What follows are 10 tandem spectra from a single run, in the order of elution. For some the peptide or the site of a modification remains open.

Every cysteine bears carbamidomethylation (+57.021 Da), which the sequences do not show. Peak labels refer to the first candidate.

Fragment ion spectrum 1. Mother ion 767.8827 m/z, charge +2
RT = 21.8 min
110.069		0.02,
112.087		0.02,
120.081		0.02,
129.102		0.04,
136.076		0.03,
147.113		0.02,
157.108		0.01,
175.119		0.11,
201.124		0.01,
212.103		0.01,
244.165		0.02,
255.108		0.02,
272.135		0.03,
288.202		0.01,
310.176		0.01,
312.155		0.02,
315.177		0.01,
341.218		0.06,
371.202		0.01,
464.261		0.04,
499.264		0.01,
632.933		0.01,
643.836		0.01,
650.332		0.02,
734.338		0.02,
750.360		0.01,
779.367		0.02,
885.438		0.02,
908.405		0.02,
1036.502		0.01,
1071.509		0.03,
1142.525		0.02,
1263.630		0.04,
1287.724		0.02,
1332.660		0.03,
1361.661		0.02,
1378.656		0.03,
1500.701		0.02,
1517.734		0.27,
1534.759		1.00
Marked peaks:
| m/z | ion |
|---|---|
| 175.119 | y1 |
| 464.261 | y4 |
| 650.332 | y6 |
| 779.367 | y7 |
| 908.405 | y8 |
| 1036.502 | y9 |
| 1263.630 | y11 |
| 1378.656 | y12 |
| 272.135 | b2 |
| 371.202 | b3 |
| 499.264 | b4 |
| 885.438 | b7 |
| 1071.509 | b9 |
| 1142.525 | b10 |
| 157.108 | y1-18 |
| 255.108 | b2-17 |
| 1534.759 | parent |
| 112.087 | R-17 immonium |
| 120.081 | F immonium |
Sequences that fit:
1. RDVQKEEGEAFAR	99%
Error: -1.8 ppm
Cleavages seen: 10 of 12
From protein: Putative rab-2,4,14 (G4VRU0)
Protein positions: 127-139

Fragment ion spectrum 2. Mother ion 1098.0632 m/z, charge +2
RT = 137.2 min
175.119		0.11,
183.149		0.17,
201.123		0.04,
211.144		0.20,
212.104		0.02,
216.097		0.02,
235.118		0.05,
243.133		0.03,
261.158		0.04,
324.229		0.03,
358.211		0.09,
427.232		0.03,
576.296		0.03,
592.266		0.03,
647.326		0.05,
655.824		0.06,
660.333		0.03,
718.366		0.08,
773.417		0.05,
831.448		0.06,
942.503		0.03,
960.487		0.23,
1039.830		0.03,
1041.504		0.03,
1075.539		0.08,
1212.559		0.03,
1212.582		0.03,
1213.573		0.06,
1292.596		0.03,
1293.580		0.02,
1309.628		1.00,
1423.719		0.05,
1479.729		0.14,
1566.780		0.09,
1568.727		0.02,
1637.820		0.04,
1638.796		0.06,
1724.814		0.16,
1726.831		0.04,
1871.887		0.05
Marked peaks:
| m/z | ion |
|---|---|
| 175.119 | y1 |
| 576.296 | y4 |
| 647.326 | y5 |
| 718.366 | y6 |
| 831.448 | y7 |
| 960.487 | y8 |
| 1075.539 | y9 |
| 1212.582 | y10 |
| 1309.628 | y11 |
| 1479.729 | y13 |
| 1566.780 | y14 |
| 1637.820 | y15 |
| 1724.814 | y16 |
| 1871.887 | y17 |
| 211.144 | b2 |
| 324.229 | b3 |
| 773.417 | b8 |
| 1292.596 | y11-17 |
| 183.149 | a2 |
| 216.097 | int. ASG |
| 235.118 | int. PH |
| 243.133 | int. EI |
| 261.158 | int. IF |
| 358.211 | int. PIF |
Sequences that fit:
1. IPIFSASGLPHDEIAAQICR	99%
Error: -3.9 ppm
Cleavages seen: 16 of 19
From protein: Vacuolar proton pump subunit B (G4LWA8)
Protein positions: 168-187

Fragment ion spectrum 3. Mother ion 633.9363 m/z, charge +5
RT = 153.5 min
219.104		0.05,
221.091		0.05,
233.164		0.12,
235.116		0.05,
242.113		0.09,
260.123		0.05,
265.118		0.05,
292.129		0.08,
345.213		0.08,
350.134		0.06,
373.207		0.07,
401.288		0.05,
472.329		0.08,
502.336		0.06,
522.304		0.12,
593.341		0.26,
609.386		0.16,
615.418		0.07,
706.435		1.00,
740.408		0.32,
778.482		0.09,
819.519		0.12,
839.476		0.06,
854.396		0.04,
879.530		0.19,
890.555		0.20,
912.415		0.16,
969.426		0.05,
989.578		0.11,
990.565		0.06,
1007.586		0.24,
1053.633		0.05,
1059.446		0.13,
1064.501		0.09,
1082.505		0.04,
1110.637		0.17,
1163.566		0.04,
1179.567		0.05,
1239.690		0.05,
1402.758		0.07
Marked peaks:
| m/z | ion |
|---|---|
| 401.288 | y3 |
| 472.329 | y4 |
| 609.386 | y5 |
| 706.435 | y6 |
| 819.519 | y7 |
| 890.555 | y8 |
| 1053.633 | y9 |
| 1110.637 | y10 |
| 1239.690 | y11 |
| 1402.758 | y12 |
| 260.123 | b3 |
| 373.207 | b4 |
| 345.213 | y6-17(2+) |
| 242.113 | b3-18 |
| 221.091 | int. GY |
| 292.129 | int. GYA |
| 350.134 | int. YEG |
Sequences that fit:
1. TTGIVLDSGDGVTHTVPIYEGYALPHAILR	90%
Error: -1.7 ppm
Cleavages seen: 12 of 29
Probable second peptide in the scan: FIQTYLTLLR (2+), giving y4 502.336, y5 615.418, y6 778.482, y7 879.530, y8 1007.586

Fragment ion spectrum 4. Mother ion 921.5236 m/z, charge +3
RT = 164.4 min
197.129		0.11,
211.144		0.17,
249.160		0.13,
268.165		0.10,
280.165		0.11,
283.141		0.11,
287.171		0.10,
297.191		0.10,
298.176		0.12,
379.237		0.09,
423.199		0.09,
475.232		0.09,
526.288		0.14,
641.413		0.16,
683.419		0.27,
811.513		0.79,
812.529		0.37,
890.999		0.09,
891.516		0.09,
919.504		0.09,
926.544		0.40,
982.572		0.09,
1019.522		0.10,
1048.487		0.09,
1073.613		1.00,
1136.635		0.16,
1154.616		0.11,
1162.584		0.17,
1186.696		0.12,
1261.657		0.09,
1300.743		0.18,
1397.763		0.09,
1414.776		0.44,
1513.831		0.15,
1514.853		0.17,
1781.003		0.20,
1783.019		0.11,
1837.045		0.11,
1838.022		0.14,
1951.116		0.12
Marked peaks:
| m/z | ion |
|---|---|
| 641.413 | y5 |
| 811.513 | y7 |
| 926.544 | y8 |
| 1073.613 | y9 |
| 1186.696 | y10 |
| 1300.743 | y11 |
| 1414.776 | y12 |
| 1513.831 | y13 |
| 1781.003 | y16 |
| 890.999 | y16(2+) |
| 1838.022 | y17 |
| 919.504 | y17(2+) |
| 1951.116 | y18 |
| 287.171 | b3 |
| 249.160 | b5(2+) |
| 683.419 | b7 |
| 982.572 | b10 |
| 1136.635 | b12 |
| 1837.045 | b18 |
| 1397.763 | y12-17 |
| 211.144 | int. PL |
| 268.165 | int. LGP |
| 280.165 | int. PLS-18 |
| 298.176 | int. PLS |
| 526.288 | int. PLSVE |
Sequences that fit:
1. TGKPLSVELGPGIVNNIFDGIQRPLK	99%
Error: -0.0 ppm
Cleavages seen: 15 of 25
From protein: H(+)-transporting two-sector ATPase (A0A3Q0KP48)
Protein positions: 83-108

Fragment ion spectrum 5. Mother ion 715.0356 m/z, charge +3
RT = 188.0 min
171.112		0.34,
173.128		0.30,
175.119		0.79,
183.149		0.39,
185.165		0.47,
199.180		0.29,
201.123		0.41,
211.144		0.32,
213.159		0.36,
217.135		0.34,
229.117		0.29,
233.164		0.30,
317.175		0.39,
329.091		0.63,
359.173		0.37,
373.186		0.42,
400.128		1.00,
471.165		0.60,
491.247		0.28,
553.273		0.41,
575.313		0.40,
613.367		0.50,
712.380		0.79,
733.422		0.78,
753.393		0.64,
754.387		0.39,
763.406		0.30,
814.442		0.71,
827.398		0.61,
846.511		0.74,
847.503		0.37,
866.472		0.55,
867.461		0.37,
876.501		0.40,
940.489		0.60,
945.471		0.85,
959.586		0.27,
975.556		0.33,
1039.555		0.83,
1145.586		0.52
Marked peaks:
| m/z | ion |
|---|---|
| 175.119 | y1 |
| 613.367 | y5 |
| 814.442 | y7 |
| 945.471 | y8 |
| 1145.586 | y10 |
| 359.173 | b3 |
| 940.489 | y17-18(2+) |
Sequences that fit:
1. NMLDSPLVQSLMSNPEVIR	90%
Error: +1.7 ppm
Cleavages seen: 6 of 18
From protein: Ubiquilin 1,2, putative (G4M0X2)
Protein positions: 138-156

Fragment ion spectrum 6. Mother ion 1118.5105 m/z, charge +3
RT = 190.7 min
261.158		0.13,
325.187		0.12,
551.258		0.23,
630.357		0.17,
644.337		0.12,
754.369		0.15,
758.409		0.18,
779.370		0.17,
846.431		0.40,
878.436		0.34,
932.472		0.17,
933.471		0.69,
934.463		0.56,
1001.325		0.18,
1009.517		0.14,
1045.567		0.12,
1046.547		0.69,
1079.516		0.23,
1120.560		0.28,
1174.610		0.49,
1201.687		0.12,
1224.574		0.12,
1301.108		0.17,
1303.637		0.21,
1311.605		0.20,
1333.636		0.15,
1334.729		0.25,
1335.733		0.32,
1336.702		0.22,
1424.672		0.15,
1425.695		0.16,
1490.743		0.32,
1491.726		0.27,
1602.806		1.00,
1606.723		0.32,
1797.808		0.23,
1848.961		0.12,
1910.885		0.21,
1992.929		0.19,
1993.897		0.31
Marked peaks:
| m/z | ion |
|---|---|
| 630.357 | y6 |
| 846.431 | y8 |
| 933.471 | y9 |
| 1046.547 | y10 |
| 1174.610 | y11 |
| 1303.637 | y12 |
| 1797.808 | y16 |
| 1910.885 | y17 |
Sequences that fit:
1. ANVEEFPLCVHM[+15.9949]ISDEYEQLSSEALEAAR	90%
Error: -3.9 ppm
Cleavages seen: 8 of 28

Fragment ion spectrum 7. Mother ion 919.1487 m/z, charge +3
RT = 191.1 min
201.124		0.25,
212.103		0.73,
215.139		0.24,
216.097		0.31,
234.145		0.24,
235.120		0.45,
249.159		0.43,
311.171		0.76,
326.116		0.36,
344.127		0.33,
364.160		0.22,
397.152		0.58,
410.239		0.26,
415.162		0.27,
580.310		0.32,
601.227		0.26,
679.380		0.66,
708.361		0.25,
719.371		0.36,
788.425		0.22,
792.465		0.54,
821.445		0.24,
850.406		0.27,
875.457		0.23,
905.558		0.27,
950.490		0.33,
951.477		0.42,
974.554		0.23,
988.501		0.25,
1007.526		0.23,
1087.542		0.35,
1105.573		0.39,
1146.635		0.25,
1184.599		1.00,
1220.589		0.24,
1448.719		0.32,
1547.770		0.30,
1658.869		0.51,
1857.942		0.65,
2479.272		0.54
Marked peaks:
| m/z | ion |
|---|---|
| 234.145 | y2 |
| 708.361 | y6 |
| 821.445 | y7 |
| 950.490 | y8 |
| 1087.542 | y9 |
| 1184.599 | y10 |
| 1105.573 | y20-18(2+) |
| 249.159 | a2 |
| 364.160 | int. PHE |
| 580.310 | int. PPGTQV |
| 719.371 | int. PHEILE |
Sequences that fit:
1. YLPPGTQVVLLSATMPHEILEMTSK	90%
Error: -3.4 ppm
Cleavages seen: 6 of 24
From protein: RNA helicase (G4VEF4)
Protein positions: 197-221

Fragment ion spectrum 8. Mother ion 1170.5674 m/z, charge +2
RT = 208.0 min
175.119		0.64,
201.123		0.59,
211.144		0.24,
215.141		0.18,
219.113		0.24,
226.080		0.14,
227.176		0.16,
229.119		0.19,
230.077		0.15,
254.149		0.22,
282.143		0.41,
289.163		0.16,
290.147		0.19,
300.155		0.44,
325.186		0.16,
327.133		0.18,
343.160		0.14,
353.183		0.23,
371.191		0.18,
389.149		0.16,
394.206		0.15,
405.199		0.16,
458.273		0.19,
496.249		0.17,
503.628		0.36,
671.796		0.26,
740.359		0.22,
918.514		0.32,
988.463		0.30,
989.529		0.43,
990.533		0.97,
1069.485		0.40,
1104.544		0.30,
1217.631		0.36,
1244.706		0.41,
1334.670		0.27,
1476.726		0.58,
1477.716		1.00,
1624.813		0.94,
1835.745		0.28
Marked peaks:
| m/z | ion |
|---|---|
| 175.119 | y1 |
| 289.163 | y2 |
| 918.514 | y8 |
| 989.529 | y9 |
| 1104.544 | y10 |
| 1217.631 | y11 |
| 1476.726 | y14 |
| 229.119 | b2 |
| 300.155 | b3 |
| 371.191 | b4 |
| 282.143 | b3-18 |
| 353.183 | b4-18 |
| 201.123 | a2 |
| 290.147 | int. AAF |
Sequences that fit:
1. EVAAFAQFGSDLDASTQSLLNR	90%
Error: -8.2 ppm
Cleavages seen: 10 of 21
From protein: ATP synthase subunit alpha (G4VLJ0)
Protein positions: 434-455

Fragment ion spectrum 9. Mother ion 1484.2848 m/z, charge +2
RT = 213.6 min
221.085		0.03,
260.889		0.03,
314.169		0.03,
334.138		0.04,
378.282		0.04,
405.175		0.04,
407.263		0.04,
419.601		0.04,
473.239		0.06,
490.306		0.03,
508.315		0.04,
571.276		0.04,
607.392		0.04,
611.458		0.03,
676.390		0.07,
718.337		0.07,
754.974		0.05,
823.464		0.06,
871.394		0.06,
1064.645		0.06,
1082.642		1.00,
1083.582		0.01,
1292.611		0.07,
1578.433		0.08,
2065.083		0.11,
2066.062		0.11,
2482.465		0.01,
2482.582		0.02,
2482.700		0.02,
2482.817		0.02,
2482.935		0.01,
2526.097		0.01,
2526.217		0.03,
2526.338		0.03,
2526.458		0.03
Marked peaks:
| m/z | ion |
|---|---|
| 676.390 | y6 |
| 1082.642 | y10 |
| 405.175 | b4 |
| 718.337 | b7 |
| 1064.645 | y10-18 |
| 314.169 | int. ALE |
| 334.138 | int. FAD |
| 407.263 | int. PPIV |
| 508.315 | int. PPIVT |
Sequences that fit:
1. AFADALEAIPMALAENSGLPPIVTVSELK	60%

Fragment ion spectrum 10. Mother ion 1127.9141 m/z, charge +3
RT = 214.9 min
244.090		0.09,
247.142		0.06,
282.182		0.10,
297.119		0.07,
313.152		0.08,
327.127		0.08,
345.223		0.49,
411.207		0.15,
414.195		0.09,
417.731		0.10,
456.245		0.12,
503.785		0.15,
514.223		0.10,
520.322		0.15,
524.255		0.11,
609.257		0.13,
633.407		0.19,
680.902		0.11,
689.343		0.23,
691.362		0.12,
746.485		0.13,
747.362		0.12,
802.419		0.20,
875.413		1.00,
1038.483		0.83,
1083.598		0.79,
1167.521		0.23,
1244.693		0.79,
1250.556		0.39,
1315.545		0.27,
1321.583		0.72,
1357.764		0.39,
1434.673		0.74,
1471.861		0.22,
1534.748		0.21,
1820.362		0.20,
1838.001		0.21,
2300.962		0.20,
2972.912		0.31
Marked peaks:
| m/z | ion |
|---|---|
| 345.223 | y3 |
| 747.362 | y7 |
| 875.413 | y9 |
| 1038.483 | y10 |
| 1167.521 | y11 |
| 520.322 | b5 |
| 633.407 | b6 |
| 746.485 | b7 |
| 1244.693 | b13 |
| 1357.764 | b14 |
| 1250.556 | y12-64 |
| 1434.673 | y14-64 |
| 244.090 | int. NE |
| 313.152 | int. GPSA |
| 414.195 | int. NEAV |
Sequences that fit:
1. LLGVHLLGPSAGELINEAVLAM[+15.9949]EYGASAEDVAR	90%
Error: -2.4 ppm
Cleavages seen: 10 of 32
From protein: Dihydrolipoyl dehydrogenase (G4VCN8)
Protein positions: 437-469

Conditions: Sampled organism(s): Schistosoma mansoni. Conditions of this sample: material: male head; time: adult, 45 days after mouse infection; sex: male. The proteins were cleaved with trypsin.